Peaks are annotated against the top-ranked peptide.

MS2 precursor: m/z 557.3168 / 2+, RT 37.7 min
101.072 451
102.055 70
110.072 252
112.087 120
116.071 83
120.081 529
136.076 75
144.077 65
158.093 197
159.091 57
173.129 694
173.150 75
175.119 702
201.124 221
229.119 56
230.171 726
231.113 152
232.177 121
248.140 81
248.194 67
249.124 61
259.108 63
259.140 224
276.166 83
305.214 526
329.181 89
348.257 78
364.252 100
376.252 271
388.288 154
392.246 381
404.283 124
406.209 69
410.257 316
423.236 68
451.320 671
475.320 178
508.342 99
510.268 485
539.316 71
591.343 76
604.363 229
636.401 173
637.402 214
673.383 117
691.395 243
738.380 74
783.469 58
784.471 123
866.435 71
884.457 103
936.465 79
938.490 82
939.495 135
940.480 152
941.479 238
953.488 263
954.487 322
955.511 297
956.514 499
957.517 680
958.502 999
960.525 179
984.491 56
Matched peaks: 102.055 is Imm-E; 112.087 is Imm-R-NH3; 120.081 is Imm-F; 158.093 is y1-NH3+; 175.119 is y1+; 259.140 is y2-NH3+; 276.166 is y2+; 305.214 is tag ion; 348.257 is a1+; 376.252 is b1+; 406.209 is y3-NH3+; 423.236 is y3+; 475.320 is b2+; 510.268 is y4+; 604.363 is b3+; 673.383 is b4-H2O+; 691.395 is b4+; 738.380 is y6+
Likeliest peptide: [TMTpro]-AVESFTR, 99%
PTMs: a TMTpro tag on the N-terminus
Chemical formula: C43[13C]7H81N11[15N]2O15
Precursor mass error: +3.6 ppm
Explained intensity: 30%
Bonds covered: 6 of 6
Precursor neutral mass: 1112.619 Da

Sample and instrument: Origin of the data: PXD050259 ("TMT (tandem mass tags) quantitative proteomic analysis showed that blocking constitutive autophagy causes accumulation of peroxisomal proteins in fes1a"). Derived from Arabidopsis thaliana. Conditions of this sample: material: seedlings; medium: MS solid medium. Protein cleavage by trypsin. Peptides were fragmented with HCD and the spectra were recorded on Q Exactive HF.